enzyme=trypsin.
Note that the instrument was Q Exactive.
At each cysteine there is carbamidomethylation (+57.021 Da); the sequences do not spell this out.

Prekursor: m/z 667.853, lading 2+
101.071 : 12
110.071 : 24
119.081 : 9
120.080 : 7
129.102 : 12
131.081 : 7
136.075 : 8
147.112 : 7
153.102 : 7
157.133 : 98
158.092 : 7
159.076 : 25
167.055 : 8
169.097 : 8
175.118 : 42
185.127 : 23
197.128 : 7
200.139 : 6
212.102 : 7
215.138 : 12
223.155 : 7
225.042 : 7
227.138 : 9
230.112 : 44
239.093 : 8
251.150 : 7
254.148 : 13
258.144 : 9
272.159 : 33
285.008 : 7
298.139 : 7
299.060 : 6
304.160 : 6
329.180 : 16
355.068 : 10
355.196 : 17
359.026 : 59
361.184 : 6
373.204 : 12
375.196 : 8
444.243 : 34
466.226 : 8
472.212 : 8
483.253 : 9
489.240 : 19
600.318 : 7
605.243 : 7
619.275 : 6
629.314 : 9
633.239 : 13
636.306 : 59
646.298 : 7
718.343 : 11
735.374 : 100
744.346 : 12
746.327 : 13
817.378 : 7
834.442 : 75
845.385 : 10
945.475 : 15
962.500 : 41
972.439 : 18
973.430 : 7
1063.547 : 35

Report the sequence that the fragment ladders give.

Neutral precursor mass: 1333.691 Da, from m/z 667.853 at charge 2+.

y ladder, starting at 19.018 for water plus a proton, read from the C-terminus:
y1 175.118: +156.100 = R
y2 304.160: +129.042 = E
y3 375.196: +71.036 = A
y4 489.240: +114.044 = N
y5 636.306: +147.066 = F
y6 735.374: +99.068 = V
y7 834.442: +99.068 = V
y8 962.500: +128.058 = Q
y9 1063.547: +101.047 = T
Subtracting the last y ion from MH+: 271.15 = a gap, left open

b ladder, starting at 1.007 for a proton, read from the N-terminus:
b2 159.076: +158.069 = a gap that could be A + S, or G + T
b3 272.159: +113.083 = L/I
b4 373.204: +101.045 = T

Sequence with mass gaps: [158.069 Da]LTQVVFNAER. L stands for leucine or isoleucine, which have the same mass.

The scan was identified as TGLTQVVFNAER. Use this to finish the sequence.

TG accounts for the 158.069 gap (calc. 158.069).
The whole peptide comes to 1333.699 Da, against 1333.691 measured.

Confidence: 99%
Matched peaks: 735.374 -> y6 | 834.442 -> y7 | 636.306 -> y5 | 230.112 -> int(TQ) | 175.118 -> y1 | 962.500 -> y8 | 1063.547 -> y9 | 272.159 -> b3 | 159.076 -> b2 | 489.240 -> y4 | 355.196 -> b4-H2O | 329.180 -> int(TQV) | 945.475 -> y8-NH3 | 254.148 -> b3-H2O | 373.204 -> b4 | 215.138 -> int(LT) | 101.071 -> imm. Q | 718.343 -> y6-NH3 | 483.253 -> b5-H2O | 375.196 -> y3 | 472.212 -> y4-NH3 | 120.080 -> imm. F | 131.081 -> a2 | 197.128 -> int(LT-H2O) | 158.092 -> y1-NH3 | 212.102 -> int(TQ-H2O) | 619.275 -> y5-NH3 | 304.160 -> y2 | 361.184 -> int(VFN)